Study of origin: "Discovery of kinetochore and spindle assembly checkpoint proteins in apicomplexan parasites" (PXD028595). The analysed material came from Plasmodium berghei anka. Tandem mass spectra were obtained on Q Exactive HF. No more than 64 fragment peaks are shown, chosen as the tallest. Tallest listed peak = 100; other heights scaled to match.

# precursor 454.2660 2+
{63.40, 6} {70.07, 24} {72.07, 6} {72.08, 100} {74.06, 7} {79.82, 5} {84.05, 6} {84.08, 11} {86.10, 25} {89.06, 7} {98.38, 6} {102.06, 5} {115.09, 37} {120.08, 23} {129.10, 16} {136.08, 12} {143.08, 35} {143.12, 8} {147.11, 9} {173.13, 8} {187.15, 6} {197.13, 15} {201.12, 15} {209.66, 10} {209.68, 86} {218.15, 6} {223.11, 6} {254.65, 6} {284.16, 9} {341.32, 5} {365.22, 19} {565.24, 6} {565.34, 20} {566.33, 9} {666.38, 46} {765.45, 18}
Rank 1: VKN[+0.9840]SLFAK [confident, 99%]
Mods: deamidation on N3 | Formula: C42H70N10O12 | Calculated mass: 906.5175 Da | Precursor mass error: -0.0 ppm | Bond coverage: 4 of 7 | Order not fixed by the main ion series: V1-N3, S4-L5
Peak assignments:
m/z 147.11: y1+
m/z 218.15: y2+
m/z 365.22: y3+
m/z 565.34: y5+
m/z 129.10: y1-H2O+
m/z 201.12: y2-NH3+
m/z 72.08: immonium V
m/z 84.08: immonium K-NH3
m/z 86.10: immonium L/I
m/z 120.08: immonium F
m/z 566.33: y5+ iso1